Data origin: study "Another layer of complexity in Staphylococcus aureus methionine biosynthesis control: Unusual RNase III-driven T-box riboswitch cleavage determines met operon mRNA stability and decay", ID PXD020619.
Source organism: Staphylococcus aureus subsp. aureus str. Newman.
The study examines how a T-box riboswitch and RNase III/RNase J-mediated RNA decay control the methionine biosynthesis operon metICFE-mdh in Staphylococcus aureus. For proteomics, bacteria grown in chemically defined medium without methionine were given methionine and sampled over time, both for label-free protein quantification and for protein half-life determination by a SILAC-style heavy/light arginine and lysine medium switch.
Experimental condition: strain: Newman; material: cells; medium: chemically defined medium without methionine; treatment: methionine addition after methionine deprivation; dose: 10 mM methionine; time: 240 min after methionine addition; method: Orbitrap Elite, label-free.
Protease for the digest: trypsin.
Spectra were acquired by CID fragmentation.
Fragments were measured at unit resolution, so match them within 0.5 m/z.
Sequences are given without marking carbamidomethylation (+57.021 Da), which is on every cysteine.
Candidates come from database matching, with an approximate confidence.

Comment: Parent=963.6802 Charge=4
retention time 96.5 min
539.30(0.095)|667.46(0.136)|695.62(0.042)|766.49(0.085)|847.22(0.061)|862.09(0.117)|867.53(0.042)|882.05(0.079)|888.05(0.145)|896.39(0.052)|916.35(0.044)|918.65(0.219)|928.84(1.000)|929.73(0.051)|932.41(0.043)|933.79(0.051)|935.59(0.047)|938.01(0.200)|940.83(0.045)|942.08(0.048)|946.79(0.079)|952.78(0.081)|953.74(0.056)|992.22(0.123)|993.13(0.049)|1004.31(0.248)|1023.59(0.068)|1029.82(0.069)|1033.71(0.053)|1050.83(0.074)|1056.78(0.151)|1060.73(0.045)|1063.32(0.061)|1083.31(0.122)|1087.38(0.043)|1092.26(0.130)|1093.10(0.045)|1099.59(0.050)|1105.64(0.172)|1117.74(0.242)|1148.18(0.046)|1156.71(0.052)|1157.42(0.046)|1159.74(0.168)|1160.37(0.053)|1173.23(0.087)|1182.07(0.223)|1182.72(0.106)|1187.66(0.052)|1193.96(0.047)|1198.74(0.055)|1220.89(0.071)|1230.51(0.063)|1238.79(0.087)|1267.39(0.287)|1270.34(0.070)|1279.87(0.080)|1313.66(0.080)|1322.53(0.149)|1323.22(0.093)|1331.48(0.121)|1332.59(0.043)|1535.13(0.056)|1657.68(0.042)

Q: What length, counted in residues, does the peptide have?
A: Its length is 33 residues.

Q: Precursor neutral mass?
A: A neutral mass of 3850.692 Da follows from (m/z − 1.00728) × 4.

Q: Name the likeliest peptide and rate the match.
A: {"HQYGHAFYDSASDQDIFTVEQVDSDETVQYTQK": "confident"}

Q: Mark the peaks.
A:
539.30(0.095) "y_4"|667.46(0.136) "y_5"|695.62(0.042) "?"|766.49(0.085) "y_6"|847.22(0.061) "?"|862.09(0.117) "b_15^2"|867.53(0.042) "y_7"|882.05(0.079) "?"|888.05(0.145) "?"|896.39(0.052) "?"|916.35(0.044) "?"|918.65(0.219) "b_16^2"|928.84(1.000) "?"|929.73(0.051) "?"|932.41(0.043) "?"|933.79(0.051) "?"|935.59(0.047) "y_16^2"|938.01(0.200) "?"|940.83(0.045) "?"|942.08(0.048) "?"|946.79(0.079) "?"|952.78(0.081) "b_25^3"|953.74(0.056) "?"|992.22(0.123) "b_17^2"|993.13(0.049) "?"|1004.31(0.248) "b_8"|1023.59(0.068) "?"|1029.82(0.069) "?"|1033.71(0.053) "?"|1050.83(0.074) "?"|1056.78(0.151) "y_18-H2O^2 or b_28-H2O^3"|1060.73(0.045) "?"|1063.32(0.061) "?"|1083.31(0.122) "b_19-H2O^2"|1087.38(0.043) "?"|1092.26(0.130) "b_19^2"|1093.10(0.045) "?"|1099.59(0.050) "?"|1105.64(0.172) "?"|1117.74(0.242) "?"|1148.18(0.046) "?"|1156.71(0.052) "b_20^2"|1157.42(0.046) "?"|1159.74(0.168) "b_30^3"|1160.37(0.053) "?"|1173.23(0.087) "?"|1182.07(0.223) "?"|1182.72(0.106) "?"|1187.66(0.052) "?"|1193.96(0.047) "?"|1198.74(0.055) "y_10"|1220.89(0.071) "?"|1230.51(0.063) "?"|1238.79(0.087) "?"|1267.39(0.287) "?"|1270.34(0.070) "b_22^2"|1279.87(0.080) "?"|1313.66(0.080) "y_11"|1322.53(0.149) "?"|1323.22(0.093) "?"|1331.48(0.121) "?"|1332.59(0.043) "?"|1535.13(0.056) "?"|1657.68(0.042) "?"

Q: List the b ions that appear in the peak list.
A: b8, b15, b16, b17, b19, b20, b22, b25 and b30.

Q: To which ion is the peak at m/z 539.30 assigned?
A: The peak at m/z 539.30 is the ion y_4, which here means the last 4 residues (YTQK), charge 1+.

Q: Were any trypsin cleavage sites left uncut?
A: There are none.